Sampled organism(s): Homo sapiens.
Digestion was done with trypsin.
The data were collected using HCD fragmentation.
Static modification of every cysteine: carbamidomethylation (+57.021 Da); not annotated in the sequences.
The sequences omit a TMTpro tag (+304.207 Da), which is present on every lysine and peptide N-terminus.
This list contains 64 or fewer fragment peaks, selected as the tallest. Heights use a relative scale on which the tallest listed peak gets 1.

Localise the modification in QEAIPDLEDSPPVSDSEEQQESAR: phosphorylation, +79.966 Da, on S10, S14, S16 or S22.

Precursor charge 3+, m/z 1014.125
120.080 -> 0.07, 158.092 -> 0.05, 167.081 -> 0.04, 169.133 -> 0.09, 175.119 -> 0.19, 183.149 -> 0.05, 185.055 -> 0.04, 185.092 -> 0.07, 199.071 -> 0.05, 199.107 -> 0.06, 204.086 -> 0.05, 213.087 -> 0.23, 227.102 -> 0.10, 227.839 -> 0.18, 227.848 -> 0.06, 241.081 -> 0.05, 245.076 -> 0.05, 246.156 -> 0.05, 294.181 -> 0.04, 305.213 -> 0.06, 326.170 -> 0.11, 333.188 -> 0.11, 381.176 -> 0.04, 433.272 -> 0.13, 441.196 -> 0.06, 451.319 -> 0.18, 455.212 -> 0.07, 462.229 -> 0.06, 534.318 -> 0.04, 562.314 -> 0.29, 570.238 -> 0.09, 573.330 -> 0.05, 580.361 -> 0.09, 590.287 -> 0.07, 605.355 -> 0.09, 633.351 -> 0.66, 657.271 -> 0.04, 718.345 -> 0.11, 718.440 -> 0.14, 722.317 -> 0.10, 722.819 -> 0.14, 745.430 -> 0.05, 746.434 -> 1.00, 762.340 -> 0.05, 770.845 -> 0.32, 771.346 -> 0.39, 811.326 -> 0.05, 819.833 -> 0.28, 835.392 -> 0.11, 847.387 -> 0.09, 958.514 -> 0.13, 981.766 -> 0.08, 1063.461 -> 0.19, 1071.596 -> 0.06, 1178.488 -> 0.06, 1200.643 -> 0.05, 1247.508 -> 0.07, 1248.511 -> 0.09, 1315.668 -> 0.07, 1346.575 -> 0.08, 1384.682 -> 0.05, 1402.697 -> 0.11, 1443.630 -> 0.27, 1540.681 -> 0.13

The modified residue is S14: QEAIPDLEDSPPVS(ph)DSEEQQESAR. What is seen for y9 at 1063.461 and y10 at 1178.488 fits S14 and does not fit S16. A fit to y14++ at 819.833 and b10 at 1402.697 is obtained with S14 and not with S10. Supporting ion data: y3 at 333.188, y6 at 718.345 and y9 at 1063.461. Fit: S14, not S22.

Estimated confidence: 0.99
Assignments: 746.434 = b4 | 633.351 = b3 | 771.346 = y14-H3PO4++ isotope | 770.845 = y14-H3PO4++ | 562.314 = b2 | 819.833 = y14++ | 1443.630 = y13-H3PO4 | 213.087 = int PD | 175.119 = y1 | 1063.461 = y9 | 722.819 = y13-H3PO4++ isotope | 718.440 = a4 | 958.514 = b6 | 433.272 = b1 | 1540.681 = y14-H3PO4 | 718.345 = y6 | 326.170 = int IPD | 333.188 = y3 | 1402.697 = b10 | 722.317 = y13-H3PO4++ | 1248.511 = y11-H3PO4 isotope | 847.387 = y7 | 605.355 = a3 | 570.238 = int PDLED | 1346.575 = y12-H3PO4 | 185.092 = int SP | 455.212 = int PDLE | 590.287 = y5 | 1247.508 = y11-H3PO4 | 1315.668 = b9 | 1178.488 = y10 | 305.213 = cleaved tag | 1071.596 = b7 | 462.229 = y4 | 1384.682 = b10-H2O | 245.076 = int ED | 1200.643 = b8 | 158.092 = y1-NH3 | 246.156 = y2 | 811.326 = y14-NH3++ | 294.181 = int PPV | 657.271 = int PDLEDS | 534.318 = a2 | 167.081 = int SP-H2O